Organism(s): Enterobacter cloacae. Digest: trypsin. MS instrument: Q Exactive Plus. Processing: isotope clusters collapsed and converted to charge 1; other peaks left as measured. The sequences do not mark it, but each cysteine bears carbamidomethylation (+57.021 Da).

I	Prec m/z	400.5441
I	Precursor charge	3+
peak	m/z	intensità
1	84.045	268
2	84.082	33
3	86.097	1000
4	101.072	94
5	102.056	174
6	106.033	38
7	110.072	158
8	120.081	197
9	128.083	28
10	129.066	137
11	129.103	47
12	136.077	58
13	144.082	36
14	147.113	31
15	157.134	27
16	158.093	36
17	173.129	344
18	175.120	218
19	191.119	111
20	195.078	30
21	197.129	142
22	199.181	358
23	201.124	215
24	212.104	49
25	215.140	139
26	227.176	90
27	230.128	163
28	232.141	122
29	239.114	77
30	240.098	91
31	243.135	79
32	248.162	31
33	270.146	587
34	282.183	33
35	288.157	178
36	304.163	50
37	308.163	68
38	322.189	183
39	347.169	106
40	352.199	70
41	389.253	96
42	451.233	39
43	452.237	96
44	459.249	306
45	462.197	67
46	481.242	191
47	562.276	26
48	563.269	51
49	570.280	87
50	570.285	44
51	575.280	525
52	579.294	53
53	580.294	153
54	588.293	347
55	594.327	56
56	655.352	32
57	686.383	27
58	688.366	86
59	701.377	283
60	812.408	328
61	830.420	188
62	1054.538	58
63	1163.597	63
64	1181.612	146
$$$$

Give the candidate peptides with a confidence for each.
1. QQIEIEHFR (confidence 99%)

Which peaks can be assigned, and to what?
{"y_1 +R": 175.120, "y_2 +F": 322.189, "y_3 +H": 459.249, "y_3^2": 230.128, "y_4 +E": 588.293, "y_5 +I": 701.377, "y_6 +E": 830.420, "y_1-NH3": 158.093, "y_4-H2O": 570.280, "y_6-H2O": 812.408, "y_8-NH3": 1054.538, "b_2-H2O": 239.114, "b_2-NH3": 240.098, "b_3-H2O": 352.199, "b_4-H2O": 481.242, "b_5-H2O": 594.327, "a_1": 101.072, "internal-IE-CO": 215.140, "internal-IE": 243.135, "imm(E-H2O)": 84.045, "imm(L/I)": 86.097, "imm(E)": 102.056, "imm(H)": 110.072, "imm(F)": 120.081}

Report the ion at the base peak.
The signal at m/z 86.097 corresponds to imm(L/I), namely the immonium ion of leucine or isoleucine.

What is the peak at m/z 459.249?
m/z: 459.249 | Ion: y_3 | Description: the last 3 residues (HFR), charge 1+

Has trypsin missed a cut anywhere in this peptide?
Zero missed sites.

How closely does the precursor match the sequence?
The error is +0.8 ppm relative to the theoretical m/z of 400.5438.